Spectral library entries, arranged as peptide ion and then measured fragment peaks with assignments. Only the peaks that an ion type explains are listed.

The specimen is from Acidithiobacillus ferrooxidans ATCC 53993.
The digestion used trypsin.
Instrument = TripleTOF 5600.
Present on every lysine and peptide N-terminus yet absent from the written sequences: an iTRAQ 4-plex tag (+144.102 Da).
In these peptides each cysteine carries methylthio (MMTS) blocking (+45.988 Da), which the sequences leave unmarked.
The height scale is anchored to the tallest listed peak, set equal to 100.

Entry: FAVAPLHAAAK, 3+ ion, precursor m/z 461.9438
(110.0727,97) "imm H"
(209.1009,11) "HA internal"
(264.1813,7) "a1"
(291.2155,51) "y1"
(292.1813,28) "b1"
(335.2144,5) "a2"
(362.2494,51) "y2"
(363.2130,47) "b2"
(433.2888,43) "y3"
(434.2859,34) "a3"
(504.3264,76) "y4"
(533.3178,100) "b4"
(630.3641,10) "b5"
(641.3766,12) "y5"
(743.4567,18) "b6"
(754.4704,4) "y6"
(851.5207,9) "y7"
(880.5070,6) "b7"
Confidence in the match: 99%

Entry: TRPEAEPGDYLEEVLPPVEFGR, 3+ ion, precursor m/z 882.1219
(136.0749,19) "imm Y"
(402.2511,11) "b2"
(549.2655,29) "b9++"
(627.3341,9) "y11-H2O++"
(628.3571,21) "b4"
(630.8010,12) "b10++"
(675.3021,11) "PGDYLE internal"
(687.3564,20) "b11++"
(704.3798,28) "y6"
(751.8677,12) "b12++"
(801.4302,100) "y7"
(816.3834,16) "b13++"
(828.4348,27) "b6"
(914.5253,30) "y8"
(1013.5714,18) "y9"
(1019.5082,9) "b17++"
(1097.5363,42) "b9"
(1260.6052,31) "b10"
(1271.6810,16) "y11"
(1631.7965,11) "b13"
Confidence in the match: 99%

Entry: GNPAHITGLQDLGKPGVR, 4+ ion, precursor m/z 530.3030
(110.0722,60) "imm H"
(175.1207,14) "y1"
(254.1514,7) "PGV internal"
(311.1644,14) "b5++"
(316.1765,66) "b2"
(385.2351,9) "a3"
(411.2315,18) "y4-NH3"
(413.2259,47) "b3"
(428.2611,39) "y4"
(456.2703,28) "a4"
(484.2623,100) "b4"
(593.3244,16) "a5"
(621.3222,14) "b5"
(700.4537,6) "y5"
(740.4468,6) "y6-NH3"
(757.4835,27) "y6"
(853.5232,5) "y7-NH3"
(870.5563,18) "y7"
(985.5959,23) "y8"
(1096.6272,6) "y9-NH3"
(1113.6459,20) "y9"
(1283.7614,6) "y11"
(1384.8059,19) "y12"
Confidence in the match: 99%

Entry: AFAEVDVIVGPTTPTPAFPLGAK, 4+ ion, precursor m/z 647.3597
(120.0797,11) "imm F"
(145.1075,8) "whole tag"
(188.1507,5) "a1"
(216.1438,6) "b1"
(291.2127,23) "y1"
(362.2465,10) "y2"
(363.2144,13) "b2"
(367.1949,5) "PTPA internal"
(402.2432,3) "y3-NH3"
(406.2544,4) "a3"
(419.2713,34) "y3"
(434.2495,20) "b3"
(532.3558,20) "y4"
(563.2930,42) "b4"
(629.4075,40) "y5"
(662.3583,16) "b5"
(759.3803,3) "b6-H2O"
(776.4781,7) "y6"
(777.3843,100) "b6"
(847.4915,3) "y16-NH3++"
(876.4517,32) "b7"
(944.5688,11) "y8"
(989.5484,8) "b8"
(1142.6755,4) "y10"
Confidence in the match: 99%

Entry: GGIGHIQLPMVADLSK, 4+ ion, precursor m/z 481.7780
(101.0720,5) "imm Q"
(110.0722,21) "imm H"
(145.1101,6) "whole tag"
(214.1563,2) "IQ-CO internal"
(229.1015,10) "PM internal"
(231.1588,4) "a2"
(242.1515,6) "IQ internal"
(259.1532,16) "b2"
(291.2173,39) "y1"
(308.1729,2) "IGH internal"
(328.1681,3) "PMV internal"
(344.2440,34) "a3"
(360.2355,8) "y2-H2O"
(372.2390,30) "b3"
(378.2504,91) "y2"
(395.2278,4) "b7-H2O++"
(401.2653,3) "a4"
(429.2599,100) "b4"
(473.3211,3) "y3-H2O"
(491.3334,26) "y3"
(514.2349,3) "PMVAD internal"
(538.3231,92) "a5"
(566.3172,44) "b5"
(588.3439,4) "y4-H2O"
(606.3596,20) "y4"
(651.4064,11) "a6"
(659.3847,4) "y5-H2O"
(677.3968,15) "y5"
(679.4001,18) "b6"
(779.4655,12) "a7"
(807.4615,66) "b7"
(892.5477,7) "a8"
(902.5317,5) "b8-H2O"
(920.5442,39) "b8"
(1017.5997,6) "b9"
(1148.6398,3) "b10"
Confidence in the match: 99%

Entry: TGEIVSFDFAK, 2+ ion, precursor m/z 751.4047
(145.1098,28) "whole tag"
(218.1645,11) "a1"
(246.1618,15) "b1"
(291.2151,53) "y1"
(303.1782,20) "b2"
(350.1319,11) "SFD internal"
(362.2513,45) "y2"
(404.2241,32) "a3"
(432.2171,100) "b3"
(509.3226,61) "y3"
(545.3022,80) "b4"
(624.3469,40) "y4"
(644.3663,34) "b5"
(713.4010,18) "b6-H2O"
(731.4092,15) "b6"
(771.4060,31) "y5"
(840.4440,11) "y6-H2O"
(858.4377,69) "y6"
(939.5031,12) "y7-H2O"
(957.5094,55) "y7"
(993.4875,24) "b8"
(1070.6010,22) "y8"
(1256.6530,28) "y10"
Confidence in the match: 99%